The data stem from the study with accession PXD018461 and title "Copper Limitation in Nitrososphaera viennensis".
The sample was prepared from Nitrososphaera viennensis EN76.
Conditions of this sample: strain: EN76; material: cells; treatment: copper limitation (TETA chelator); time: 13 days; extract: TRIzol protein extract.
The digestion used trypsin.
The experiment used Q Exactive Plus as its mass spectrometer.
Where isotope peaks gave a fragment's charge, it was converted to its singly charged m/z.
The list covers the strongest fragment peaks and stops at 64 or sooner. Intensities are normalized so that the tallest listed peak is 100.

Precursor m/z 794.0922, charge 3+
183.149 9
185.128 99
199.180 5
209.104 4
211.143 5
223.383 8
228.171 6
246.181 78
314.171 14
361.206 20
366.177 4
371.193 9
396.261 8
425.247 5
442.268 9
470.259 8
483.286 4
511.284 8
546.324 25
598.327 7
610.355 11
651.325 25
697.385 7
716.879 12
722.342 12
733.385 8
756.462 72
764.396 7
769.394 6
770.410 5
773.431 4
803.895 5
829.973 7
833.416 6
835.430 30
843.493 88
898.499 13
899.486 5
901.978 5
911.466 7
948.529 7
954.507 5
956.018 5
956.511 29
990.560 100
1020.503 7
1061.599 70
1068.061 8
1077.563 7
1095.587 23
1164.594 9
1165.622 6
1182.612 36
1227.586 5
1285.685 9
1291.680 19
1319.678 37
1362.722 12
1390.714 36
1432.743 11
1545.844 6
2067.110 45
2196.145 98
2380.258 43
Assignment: AIEGVDHIIFSHAFSPIGKDVK
Probability: 99%
Modified residues: none; Calculated monoisotopic mass: 2379.2587 Da; Precursor error: -1.6 ppm; Backbone bonds with an ion: 18 of 21; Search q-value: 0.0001; Protein: Luciferase-like monooxygenase family protein (NVIE_023720, A0A060HU45)
Peak identities: 183.149 internal PI-CO, 185.128 b2, 209.104 internal HA, 211.143 internal PI, 228.171 y2-H2O, 246.181 y2, 314.171 b3, 361.206 y3, 366.177 internal DHI, 371.193 b4, 396.261 internal PIGK, 442.268 a5, 470.259 b5, 511.284 internal PIGKD, 546.324 y5, 610.355 internal PIGKDV, 651.325 b12-H2O(2+), 716.879 y13(2+), 722.342 b7, 756.462 y7, 769.394 b14(2+), 770.410 y21(3+), 773.431 y14(2+), 803.895 b15-H2O(2+), 829.973 y15(2+), 835.430 b8, 843.493 y8, 898.499 y16(2+), 948.529 b9, 956.018 y17(2+), 990.560 y9, 1061.599 y10, 1068.061 b20(2+), 1077.563 b10-H2O, 1095.587 b10, 1164.594 b11-H2O, 1182.612 b11, 1285.685 y12, 1291.680 a12, 1319.678 b12, 1362.722 a13, 1390.714 b13, 1432.743 y13, 1545.844 y14, 2067.110 y19, 2196.145 y20, 2380.258 parent